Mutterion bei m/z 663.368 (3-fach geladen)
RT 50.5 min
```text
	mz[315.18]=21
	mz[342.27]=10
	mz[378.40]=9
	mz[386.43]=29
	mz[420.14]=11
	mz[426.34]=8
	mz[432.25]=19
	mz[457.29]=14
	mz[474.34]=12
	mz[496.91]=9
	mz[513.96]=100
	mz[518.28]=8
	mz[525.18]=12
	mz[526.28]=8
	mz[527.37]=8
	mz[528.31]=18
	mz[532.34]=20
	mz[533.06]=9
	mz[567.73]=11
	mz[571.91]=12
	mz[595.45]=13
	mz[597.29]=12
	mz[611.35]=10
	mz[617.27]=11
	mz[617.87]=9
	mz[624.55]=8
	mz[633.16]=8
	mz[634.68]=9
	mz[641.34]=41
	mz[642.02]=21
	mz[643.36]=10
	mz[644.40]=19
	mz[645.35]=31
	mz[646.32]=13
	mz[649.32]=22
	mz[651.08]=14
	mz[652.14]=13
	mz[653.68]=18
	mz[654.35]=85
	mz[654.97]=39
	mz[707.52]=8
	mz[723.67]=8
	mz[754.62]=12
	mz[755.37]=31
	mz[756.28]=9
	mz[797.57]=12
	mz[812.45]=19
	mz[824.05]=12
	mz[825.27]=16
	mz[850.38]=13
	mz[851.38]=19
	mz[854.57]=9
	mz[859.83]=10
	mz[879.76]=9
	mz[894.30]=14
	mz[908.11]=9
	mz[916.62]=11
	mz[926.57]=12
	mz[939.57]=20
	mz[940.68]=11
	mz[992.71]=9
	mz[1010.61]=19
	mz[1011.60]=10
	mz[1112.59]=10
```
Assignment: (+43.01)-LNAVRPQGLAAVTEVHNR
Assignment confidence: 85%
Formula: C84H142N30O26; Calculated monoisotopic mass: 1987.0712 Da; Intensity explained: 27%; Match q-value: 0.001; Observed mass: 1987.082 Da
Peak labels: b3+ = 342.27, y6++ = 378.40, y3+ = 426.34, b9++ = 496.91, y4+ = 525.18, b10++ = 532.34, b5+ = 597.29, b12++ = 617.27, y5+ = 654.35, b14-H2O++ = 723.67, y6+ = 755.37, y6+ isotope = 756.28, y15++ = 824.05, b16++ or y16-H2O++ = 850.38, y7+ = 854.57, y16++ = 859.83, y17++ = 916.62, b9+ = 992.71

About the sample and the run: The sample derives from Acidithiobacillus caldus. Recorded for this sample: strain: DSM 8584; genome: GCF_000175575.2; setting: axenic continuous culture, 38 °C; medium: Mackintosh basal salt medium with 5 mM potassium tetrathionate, pH 2.0. Enzymatic digestion was performed using trypsin. The measurements used LTQ Orbitrap Elite as the mass spectrometer and CID for fragmentation. Expect fragment mass errors of up to 0.5 m/z.